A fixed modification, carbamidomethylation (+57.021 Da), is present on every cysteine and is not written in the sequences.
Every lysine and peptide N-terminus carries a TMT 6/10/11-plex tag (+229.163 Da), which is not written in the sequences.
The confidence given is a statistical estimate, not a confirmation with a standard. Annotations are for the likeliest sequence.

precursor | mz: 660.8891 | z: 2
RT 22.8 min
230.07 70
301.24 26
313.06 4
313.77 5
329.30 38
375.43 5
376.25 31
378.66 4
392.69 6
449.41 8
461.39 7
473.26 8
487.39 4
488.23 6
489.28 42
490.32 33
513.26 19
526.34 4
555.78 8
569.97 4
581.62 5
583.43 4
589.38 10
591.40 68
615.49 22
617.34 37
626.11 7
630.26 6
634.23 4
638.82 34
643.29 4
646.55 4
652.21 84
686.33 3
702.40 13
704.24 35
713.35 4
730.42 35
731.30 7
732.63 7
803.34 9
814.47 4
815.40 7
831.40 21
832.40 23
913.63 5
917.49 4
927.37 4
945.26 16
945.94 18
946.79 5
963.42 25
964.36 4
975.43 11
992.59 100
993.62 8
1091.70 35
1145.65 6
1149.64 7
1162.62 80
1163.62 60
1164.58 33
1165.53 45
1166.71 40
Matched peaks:
a1	301.24
b1	329.30
y1	376.25
a2	461.39
y2-NH3	473.26
b2	489.28
a3	589.38
y3	591.40
b3	617.34
parent-H2O^2	652.21
a4	702.40
b4-NH3	713.35
b4	730.42
b4 isotope	731.30
y5-NH3	815.40
b5	831.40
y5	832.40
a6	917.49
y6-NH3	975.43
y6	992.59
y6 isotope	993.62
Peptide call: VCQLTNK [99%]
Modifications: only the fixed ones | Monoisotopic mass: 1319.7637 Da | Error: -0.0 ppm | Source protein: Non-SMC condensin I complex, subunit G (Ncapg, E9PWG6) | Taxon: Mus musculus

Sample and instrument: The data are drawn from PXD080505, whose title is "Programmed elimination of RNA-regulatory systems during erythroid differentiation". The study's record names Homo sapiens and Mus musculus. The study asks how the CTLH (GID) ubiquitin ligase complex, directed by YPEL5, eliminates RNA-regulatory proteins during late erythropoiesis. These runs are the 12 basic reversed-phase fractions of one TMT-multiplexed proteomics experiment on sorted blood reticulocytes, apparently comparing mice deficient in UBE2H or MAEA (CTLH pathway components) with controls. Sample details: material: sorted blood reticulocytes; method: TMT multiplexed, SPS-MS3 with FAIMS; fraction: BPRP fraction 01. The proteins had been digested by trypsin. Fragmentation = CID. Fragment tolerance: 0.5 m/z.